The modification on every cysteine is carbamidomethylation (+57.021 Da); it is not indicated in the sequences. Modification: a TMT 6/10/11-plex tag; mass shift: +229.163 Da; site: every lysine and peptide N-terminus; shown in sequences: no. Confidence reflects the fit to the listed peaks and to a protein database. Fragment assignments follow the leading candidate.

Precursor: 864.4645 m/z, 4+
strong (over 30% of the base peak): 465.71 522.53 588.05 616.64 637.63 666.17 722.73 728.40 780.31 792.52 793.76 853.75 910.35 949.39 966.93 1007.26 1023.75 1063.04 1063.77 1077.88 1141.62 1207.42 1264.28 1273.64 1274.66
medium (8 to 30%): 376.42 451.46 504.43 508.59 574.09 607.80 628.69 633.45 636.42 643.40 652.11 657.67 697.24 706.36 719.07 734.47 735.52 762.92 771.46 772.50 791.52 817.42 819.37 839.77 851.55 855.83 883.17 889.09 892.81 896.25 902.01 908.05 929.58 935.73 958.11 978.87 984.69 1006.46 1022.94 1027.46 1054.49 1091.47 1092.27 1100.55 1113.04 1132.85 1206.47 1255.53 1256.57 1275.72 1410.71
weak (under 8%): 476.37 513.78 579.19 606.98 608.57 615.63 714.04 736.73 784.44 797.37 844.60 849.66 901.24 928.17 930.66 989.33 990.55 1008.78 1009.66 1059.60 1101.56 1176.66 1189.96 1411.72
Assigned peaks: y1 = 376.42, b6++ = 465.71, b2 = 476.37, y2 = 504.43, b7++ = 522.53, b8++ = 588.05, b9++ = 616.64, y3 = 633.45, b3 = 636.42, y10++ = 637.63, b10++ = 666.17, b11++ = 722.73, b17+++ = 728.40, y4 = 734.47, b4 = 735.52, b12++ = 780.31, y5 = 791.52, b5 = 792.52, b20+++ = 817.42, y13++ = 819.37, b13-H2O++ = 844.60, b13++ = 853.75, y6 = 892.81, b14++ = 910.35, b6 = 929.58, b6 M+1 = 930.66, y15++ = 949.39, b15++ = 966.93, y7 = 1006.46, y8-H2O = 1059.60, y17++ = 1063.04, y8 = 1077.88, y18++ = 1113.04, y19++ = 1141.62, y9 = 1176.66, b19++ = 1189.96, y10 = 1273.64, y10 M+1 = 1274.66, y11 or y24++ = 1410.71
Potential peptides: {"FVCVGHNMGVLDFILLHPVANTGTEQK": "99%"}
Modifications: only the fixed ones
Elemental formula: C150[13C]8H250N38[15N]2O42S2
Theoretical neutral mass: 3453.8307 Da
Error: -0.5 ppm
Explained intensity: 61%
Bond coverage: 24 of 26
Protein match: Ribosome assembly protein SQT1 (SQT1, P35184)
Residues: 386-412
Taxon: Saccharomyces cerevisiae
Observed mass: 3453.829 Da

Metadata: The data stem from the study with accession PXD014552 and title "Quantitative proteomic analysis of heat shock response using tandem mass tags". The sample was prepared from Saccharomyces cerevisiae. Conditions of this sample: run type: fraction series; method: TMT 2-plex, multinotch SPS-MS3, Orbitrap Fusion; fraction: super-fraction 8. Fragment m/z values are accurate only to about 0.5.